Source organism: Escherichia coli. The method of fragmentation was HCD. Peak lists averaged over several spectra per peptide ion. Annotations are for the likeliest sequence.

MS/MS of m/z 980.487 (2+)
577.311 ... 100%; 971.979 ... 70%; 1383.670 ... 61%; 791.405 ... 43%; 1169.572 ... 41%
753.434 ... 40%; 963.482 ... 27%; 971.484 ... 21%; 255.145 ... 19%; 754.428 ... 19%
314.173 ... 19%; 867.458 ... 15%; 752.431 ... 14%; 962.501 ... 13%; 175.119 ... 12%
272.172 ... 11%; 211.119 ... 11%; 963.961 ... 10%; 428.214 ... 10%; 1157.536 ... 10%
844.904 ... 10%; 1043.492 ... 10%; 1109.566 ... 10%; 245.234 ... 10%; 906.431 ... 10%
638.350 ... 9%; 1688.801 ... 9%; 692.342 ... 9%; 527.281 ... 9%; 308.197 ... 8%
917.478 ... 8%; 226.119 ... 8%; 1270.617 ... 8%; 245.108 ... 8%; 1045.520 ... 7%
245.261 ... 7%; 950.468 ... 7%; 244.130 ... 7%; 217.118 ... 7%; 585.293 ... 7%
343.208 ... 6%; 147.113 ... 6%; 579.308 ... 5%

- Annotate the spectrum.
  m/z 175.119: y1 +R
m/z 272.172: y2 +P
m/z 343.208: y3 +A
m/z 577.311: y5 +SF
m/z 692.342: y6 +D
m/z 791.405: y7 +V
m/z 906.431: y8 +D
m/z 1043.492: y9 +H
m/z 1157.536: y10 +N
m/z 1270.617: y11 +I
m/z 917.478: b8
m/z 1169.572: b10 +HD
m/z 585.293: b10^2
m/z 1383.670: b12 +VD
m/z 1688.801: b15 +SFA
m/z 844.904: b15^2
m/z 255.145: y2-NH3
m/z 211.119: b2-NH3
m/z 971.484: precursor-H2O^2
m/z 971.979: precursor-NH3^2

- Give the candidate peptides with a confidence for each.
  AREYGIINHDVDSFAPR (99%)